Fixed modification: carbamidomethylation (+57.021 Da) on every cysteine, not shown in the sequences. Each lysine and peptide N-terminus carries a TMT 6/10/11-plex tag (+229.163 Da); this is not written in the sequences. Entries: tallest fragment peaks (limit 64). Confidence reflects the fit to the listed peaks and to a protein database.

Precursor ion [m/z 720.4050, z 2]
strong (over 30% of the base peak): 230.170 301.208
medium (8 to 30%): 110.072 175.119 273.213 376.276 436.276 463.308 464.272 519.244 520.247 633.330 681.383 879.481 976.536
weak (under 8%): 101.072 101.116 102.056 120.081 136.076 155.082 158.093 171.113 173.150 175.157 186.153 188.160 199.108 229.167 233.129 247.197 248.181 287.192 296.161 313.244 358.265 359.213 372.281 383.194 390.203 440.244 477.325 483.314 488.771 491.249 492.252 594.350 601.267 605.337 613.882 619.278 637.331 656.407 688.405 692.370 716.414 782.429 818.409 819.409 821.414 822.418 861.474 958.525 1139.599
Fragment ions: immonium Y (136.076), internal PT-CO (171.113), internal PT (199.108), whole tag (230.170), a1 (273.213), internal PPT (296.161), b1 (301.208), y1-H2O (358.265), y1 (376.276), internal PPTS (383.194), a2 (436.276), y6^2 (440.244), y2 (463.308), b2 (464.272), y7^2 (488.771), y3 (594.350), internal PPTSMS (601.267), y4 (681.383), y5 (782.429), y6-H2O (861.474), y6 (879.481), y7-H2O (958.525), y7 (976.536), y8 (1139.599)
Matches:
#1 AYPPTSMSK, probability 99%
PTMs: only the fixed ones; Elemental formula: C59[13C]8H108N12[15N]2O18S; Calculated mass: 1438.7896 Da; Error: +4.1 ppm; From protein: NAD(P)H-hydrate epimerase (Naxe, Q8K4Z3); Protein's organism: Mus musculus; Observed mass: 1438.795 Da

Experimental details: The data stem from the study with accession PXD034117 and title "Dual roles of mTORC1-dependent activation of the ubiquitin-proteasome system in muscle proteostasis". The sample was taken from Mus musculus. Recorded for this sample: material: skeletal muscle. The proteins underwent trypsin digestion. Analysis was carried out on Q Exactive HF.